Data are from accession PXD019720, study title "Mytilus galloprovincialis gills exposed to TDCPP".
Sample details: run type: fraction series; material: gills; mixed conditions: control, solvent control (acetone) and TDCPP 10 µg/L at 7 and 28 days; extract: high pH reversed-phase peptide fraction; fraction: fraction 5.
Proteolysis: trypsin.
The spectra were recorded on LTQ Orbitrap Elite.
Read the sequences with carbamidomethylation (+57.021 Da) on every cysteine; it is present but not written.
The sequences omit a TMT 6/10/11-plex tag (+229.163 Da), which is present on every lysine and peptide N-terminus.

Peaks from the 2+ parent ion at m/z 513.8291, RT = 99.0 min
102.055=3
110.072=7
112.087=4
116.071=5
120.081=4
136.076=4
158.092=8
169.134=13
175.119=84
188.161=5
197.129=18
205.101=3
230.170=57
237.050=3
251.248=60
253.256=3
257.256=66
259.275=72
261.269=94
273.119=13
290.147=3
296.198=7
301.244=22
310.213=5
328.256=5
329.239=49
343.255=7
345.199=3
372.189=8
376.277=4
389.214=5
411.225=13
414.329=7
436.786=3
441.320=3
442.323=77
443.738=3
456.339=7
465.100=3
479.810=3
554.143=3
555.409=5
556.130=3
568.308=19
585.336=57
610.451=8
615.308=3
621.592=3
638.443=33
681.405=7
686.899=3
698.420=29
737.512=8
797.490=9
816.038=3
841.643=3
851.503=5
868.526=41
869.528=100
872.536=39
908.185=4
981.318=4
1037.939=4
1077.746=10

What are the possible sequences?
VIPVVDR - probable

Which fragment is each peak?
112.087: immonium R-NH3, 158.092: y1-NH3, 175.119: y1, 230.170: intact tag, 273.119: y2-NH3, 290.147: y2, 296.198: internal PVV, 301.244: a1, 310.213: internal IPV, 329.239: b1, 372.189: y3-NH3, 389.214: y3, 411.225: internal PVVD, 414.329: a2, 442.323: b2, 568.308: y5-NH3, 585.336: y5, 610.451: a4, 638.443: b4, 698.420: y6, 737.512: b5

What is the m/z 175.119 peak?
The annotation at m/z 175.119 is y1, which stands for the last residue (R), charge 1+.

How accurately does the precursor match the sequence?
The m/z should be 513.8291 in theory, so the error is 0.0 ppm.

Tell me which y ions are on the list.
y1, y2, y3, y5 and y6.

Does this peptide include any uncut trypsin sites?
No site was missed.